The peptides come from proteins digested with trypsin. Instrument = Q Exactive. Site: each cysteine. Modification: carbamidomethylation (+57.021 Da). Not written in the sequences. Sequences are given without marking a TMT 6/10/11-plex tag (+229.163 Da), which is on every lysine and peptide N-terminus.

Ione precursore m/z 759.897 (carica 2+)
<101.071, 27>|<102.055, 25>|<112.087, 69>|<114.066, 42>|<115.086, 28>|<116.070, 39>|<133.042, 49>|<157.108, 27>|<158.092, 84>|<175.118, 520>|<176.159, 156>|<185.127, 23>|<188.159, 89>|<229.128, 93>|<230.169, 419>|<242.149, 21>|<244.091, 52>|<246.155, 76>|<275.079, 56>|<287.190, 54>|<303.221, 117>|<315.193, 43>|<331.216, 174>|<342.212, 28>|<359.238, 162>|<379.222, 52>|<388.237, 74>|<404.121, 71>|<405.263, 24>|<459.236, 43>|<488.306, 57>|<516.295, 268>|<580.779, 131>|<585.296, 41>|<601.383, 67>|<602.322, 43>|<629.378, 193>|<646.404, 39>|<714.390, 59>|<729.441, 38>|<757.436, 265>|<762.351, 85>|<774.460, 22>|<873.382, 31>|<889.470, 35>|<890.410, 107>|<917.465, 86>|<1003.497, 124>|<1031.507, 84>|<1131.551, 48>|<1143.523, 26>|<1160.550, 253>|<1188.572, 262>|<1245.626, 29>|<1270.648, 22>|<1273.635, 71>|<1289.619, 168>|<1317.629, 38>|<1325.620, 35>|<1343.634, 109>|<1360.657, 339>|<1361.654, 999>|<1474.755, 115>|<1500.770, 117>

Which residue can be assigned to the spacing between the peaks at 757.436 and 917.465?
Observed difference: 160.029. Matching residue: cysteine (C) with carbamidomethylation. Residue mass: 160.031.

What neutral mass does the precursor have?
Using (m/z − 1.00728) × 2, the mass is 1517.779 Da.

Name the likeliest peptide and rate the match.
TGQLQCNEIAR 99%

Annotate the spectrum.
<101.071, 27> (immonium Q)|<102.055, 25> (immonium E)|<112.087, 69> (immonium R-NH3)|<114.066, 42> (unknown)|<115.086, 28> (unknown)|<116.070, 39> (unknown)|<133.042, 49> (immonium C(cam))|<157.108, 27> (y1-H2O)|<158.092, 84> (y1-NH3)|<175.118, 520> (y1)|<176.159, 156> (unknown)|<185.127, 23> (IA internal)|<188.159, 89> (unknown)|<229.128, 93> (y2-NH3)|<230.169, 419> (whole tag)|<242.149, 21> (QL internal)|<244.091, 52> (NE internal)|<246.155, 76> (y2)|<275.079, 56> (CN internal)|<287.190, 54> (unknown)|<303.221, 117> (a1)|<315.193, 43> (unknown)|<331.216, 174> (b1)|<342.212, 28> (y3-NH3)|<359.238, 162> (y3)|<379.222, 52> (unknown)|<388.237, 74> (b2)|<404.121, 71> (CNE internal)|<405.263, 24> (unknown)|<459.236, 43> (unknown)|<488.306, 57> (unknown)|<516.295, 268> (b3)|<580.779, 131> (unknown)|<585.296, 41> (y5-NH3)|<601.383, 67> (a4)|<602.322, 43> (y5)|<629.378, 193> (b4)|<646.404, 39> (unknown)|<714.390, 59> (unknown)|<729.441, 38> (a5)|<757.436, 265> (b5)|<762.351, 85> (y6)|<774.460, 22> (unknown)|<873.382, 31> (y7-NH3)|<889.470, 35> (a6)|<890.410, 107> (y7)|<917.465, 86> (b6)|<1003.497, 124> (y8)|<1031.507, 84> (b7)|<1131.551, 48> (y9)|<1143.523, 26> (b8-NH3)|<1160.550, 253> (b8)|<1188.572, 262> (y10)|<1245.626, 29> (unknown)|<1270.648, 22> (unknown)|<1273.635, 71> (b9)|<1289.619, 168> (unknown)|<1317.629, 38> (unknown)|<1325.620, 35> (unknown)|<1343.634, 109> (unknown)|<1360.657, 339> (unknown)|<1361.654, 999> (unknown)|<1474.755, 115> (unknown)|<1500.770, 117> (unknown)

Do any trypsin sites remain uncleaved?
Zero.

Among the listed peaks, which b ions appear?
b1, b2, b3, b4, b5, b6, b7, b8 and b9.

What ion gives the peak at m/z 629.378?
m/z 629.378 = b4; the first 4 residues (TGQL), charge 1+.